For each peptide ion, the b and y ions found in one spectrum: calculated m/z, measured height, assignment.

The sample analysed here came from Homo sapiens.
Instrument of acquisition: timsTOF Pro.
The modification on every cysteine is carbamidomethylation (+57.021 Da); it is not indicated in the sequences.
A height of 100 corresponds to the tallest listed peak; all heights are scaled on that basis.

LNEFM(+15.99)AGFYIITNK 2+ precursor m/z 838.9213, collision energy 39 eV
1173.597, 34 = y10
1089.471, 6 = b9
1026.562, 26 = y9
955.525, 6 = y8
926.408, 6 = b8
779.339, 34 = b7
751.435, 23 = y6
722.318, 5 = b6
588.372, 13 = y5
504.245, 55 = b4
475.287, 100 = y4
362.203, 36 = y3
357.177, 35 = b3
228.134, 29 = b2

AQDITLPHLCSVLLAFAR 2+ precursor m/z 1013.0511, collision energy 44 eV
1448.757, 35 = b13
1383.757, 64 = y12
1149.645, 41 = y10
1036.561, 20 = y9
989.541, 21 = b9
876.530, 11 = y8
876.457, 68 = b8
789.498, 10 = y7
739.398, 36 = b7
690.430, 54 = y6
642.346, 47 = b6
577.346, 71 = y5
529.262, 100 = b5
464.262, 40 = y4
428.214, 50 = b4
393.224, 42 = y3
315.130, 56 = b3
246.156, 59 = y2

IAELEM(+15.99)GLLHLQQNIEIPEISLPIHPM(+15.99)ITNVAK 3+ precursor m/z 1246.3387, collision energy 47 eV
1549.877, 23 = y14
1436.793, 40 = y13
1432.789, 32 = y25(2+)
1364.724, 9 = b12
1251.170, 32 = b22(2+)
1236.677, 25 = y11
1236.666, 46 = b11
1194.628, 19 = b21(2+)
1187.146, 9 = y21(2+)
1151.112, 28 = b20(2+)
1026.540, 35 = y9
986.523, 34 = b9
981.522, 66 = b17(2+)
945.032, 58 = y17(2+)
924.980, 56 = b16(2+)
889.481, 65 = y8
888.490, 72 = y16(2+)
860.459, 69 = b15(2+)
803.917, 63 = b14(2+)
746.895, 66 = b13(2+)
718.900, 48 = y13(2+)
675.384, 45 = y12(2+)
618.842, 100 = y11(2+)
618.836, 81 = b11(2+)
556.298, 33 = b5
532.309, 49 = y5
314.171, 85 = b3
218.150, 57 = y2

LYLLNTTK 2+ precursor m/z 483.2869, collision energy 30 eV
852.483, 52 = y7
689.419, 100 = y6
576.335, 43 = y5
463.251, 50 = y4
390.239, 25 = b3
349.208, 40 = y3
277.155, 40 = b2
248.160, 53 = y2

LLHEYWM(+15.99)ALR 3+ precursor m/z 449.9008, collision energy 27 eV
855.418, 4 = y6
842.420, 20 = b6
692.355, 23 = y5
656.340, 19 = b5
561.263, 21 = y8(2+)
506.276, 34 = y4
495.231, 21 = b7(2+)
493.277, 51 = b4
364.234, 39 = b3
359.240, 100 = y3
288.203, 38 = y2

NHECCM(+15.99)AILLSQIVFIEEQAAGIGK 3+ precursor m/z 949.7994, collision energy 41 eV
1473.628, 8 = b12
1374.763, 21 = y13
1261.679, 33 = y12
1258.538, 18 = b10
1237.579, 44 = b21(2+)
1166.542, 20 = b19(2+)
1162.610, 27 = y11
1145.454, 29 = b9
1032.370, 18 = b8
1015.542, 35 = y10
919.286, 68 = b7
916.928, 37 = b15(2+)
908.514, 24 = y17(2+)
902.458, 35 = y9
848.248, 7 = b6
843.394, 41 = b14(2+)
793.860, 44 = b13(2+)
773.415, 7 = y8
737.318, 47 = b12(2+)
701.213, 37 = b5
673.289, 37 = b11(2+)
644.373, 27 = y7
631.343, 88 = y12(2+)
629.773, 48 = b10(2+)
573.230, 100 = b9(2+)
541.182, 52 = b4
516.688, 48 = b8(2+)
516.314, 20 = y6
460.146, 86 = b7(2+)
445.277, 43 = y5
424.628, 20 = b6(2+)
374.240, 35 = y4

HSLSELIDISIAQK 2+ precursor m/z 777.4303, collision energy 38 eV
1416.794, 13 = y13
1329.762, 5 = y12
1279.689, 26 = b12
1216.678, 14 = y11
1208.652, 14 = b11
1129.646, 12 = y10
1095.568, 17 = b10
1008.536, 5 = b9
1000.604, 17 = y9
895.452, 100 = b8
887.520, 28 = y8
780.425, 27 = b7
774.436, 20 = y7
667.341, 68 = b6
659.409, 45 = y6
554.257, 24 = b5
546.325, 37 = y5
459.293, 47 = y4
425.214, 15 = b4
346.208, 31 = y3
338.182, 68 = b3
275.171, 27 = y2
225.098, 33 = b2

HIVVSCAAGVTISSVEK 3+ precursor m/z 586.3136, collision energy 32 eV
1061.584, 8 = y11
994.514, 39 = b10
990.547, 42 = y10
919.509, 17 = y9
895.445, 35 = b9
862.488, 27 = y8
838.424, 17 = b8
810.437, 26 = y16(2+)
767.387, 58 = b7
763.420, 84 = y7
704.361, 39 = y14(2+)
696.350, 23 = b6
662.372, 100 = y6
549.288, 75 = y5
536.319, 36 = b5
462.256, 66 = y4
449.287, 56 = b4
384.197, 84 = b7(2+)
375.224, 50 = y3
350.219, 58 = b3
276.155, 34 = y2
251.150, 47 = b2

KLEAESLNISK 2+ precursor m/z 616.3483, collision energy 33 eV
1103.594, 40 = y10
998.552, 74 = b9
990.510, 63 = y9
885.468, 91 = b8
861.468, 30 = y8
790.430, 100 = y7
771.425, 86 = b7
661.388, 67 = y6
461.272, 44 = y4
442.266, 23 = b4

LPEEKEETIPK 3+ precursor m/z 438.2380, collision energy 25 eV
1102.563, 17 = y9
973.520, 20 = y8
956.457, 45 = b8
855.409, 38 = b7
844.477, 56 = y7
716.383, 34 = y6
600.311, 100 = y10(2+)
587.340, 42 = y5
551.785, 53 = y9(2+)
535.274, 45 = b9(2+)
487.264, 39 = y8(2+)
469.229, 59 = b4
458.297, 52 = y4
422.742, 41 = y7(2+)
357.250, 49 = y3
244.166, 41 = y2
211.144, 54 = b2